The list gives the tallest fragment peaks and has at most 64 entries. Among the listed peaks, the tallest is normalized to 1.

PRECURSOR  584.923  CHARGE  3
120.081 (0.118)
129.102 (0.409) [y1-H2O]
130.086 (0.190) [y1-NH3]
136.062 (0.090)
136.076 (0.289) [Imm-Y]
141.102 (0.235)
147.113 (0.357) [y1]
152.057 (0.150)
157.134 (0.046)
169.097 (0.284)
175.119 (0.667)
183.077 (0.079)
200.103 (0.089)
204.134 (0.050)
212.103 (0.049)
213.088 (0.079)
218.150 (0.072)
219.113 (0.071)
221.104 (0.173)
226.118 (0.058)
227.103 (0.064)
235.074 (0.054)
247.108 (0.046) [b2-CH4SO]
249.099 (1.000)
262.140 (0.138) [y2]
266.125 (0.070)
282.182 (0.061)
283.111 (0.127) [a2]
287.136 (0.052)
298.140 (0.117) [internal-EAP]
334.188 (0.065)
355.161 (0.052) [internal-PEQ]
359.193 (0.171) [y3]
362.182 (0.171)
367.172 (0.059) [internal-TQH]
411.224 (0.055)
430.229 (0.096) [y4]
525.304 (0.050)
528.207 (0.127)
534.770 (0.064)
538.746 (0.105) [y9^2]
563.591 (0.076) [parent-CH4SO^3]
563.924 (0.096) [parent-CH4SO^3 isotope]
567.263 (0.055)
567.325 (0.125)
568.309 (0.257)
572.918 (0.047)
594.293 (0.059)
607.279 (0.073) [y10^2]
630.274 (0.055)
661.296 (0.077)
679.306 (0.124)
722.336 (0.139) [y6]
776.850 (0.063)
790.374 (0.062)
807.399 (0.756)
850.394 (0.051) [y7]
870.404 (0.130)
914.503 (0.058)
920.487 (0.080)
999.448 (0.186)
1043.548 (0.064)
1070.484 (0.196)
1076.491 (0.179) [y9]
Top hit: M(+15.99)YTQHPEQYEAPDK (95%)
PTMs: oxidation on M1 | Calculated monoisotopic mass: 1751.7461 Da | Share of listed intensity explained: 30% | Bonds covered: 8 of 13 | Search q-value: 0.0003 | From protein: Transportin-2 (TNPO2, O14787) | Residues: 622-635 | Observed mass: 1751.747 Da

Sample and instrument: Species sampled: Homo sapiens. The study asks how acute myeloid leukemia cells become resistant to venetoclax and gilteritinib, with RAS pathway stimulation as the suspected cause. Kinome profiling by multiplexed kinase inhibitor bead enrichment compared MOLM-14 cells with wild type or G12C-mutant NRAS, either treatment-naive or venetoclax resistant. The sample: strain: MOLM-14; material: cells; genotype: NRAS G12C; extract: multiplexed kinase inhibitor bead enrichment. For digestion, trypsin was used. Which instrument and fragmentation? Q Exactive HF and HCD.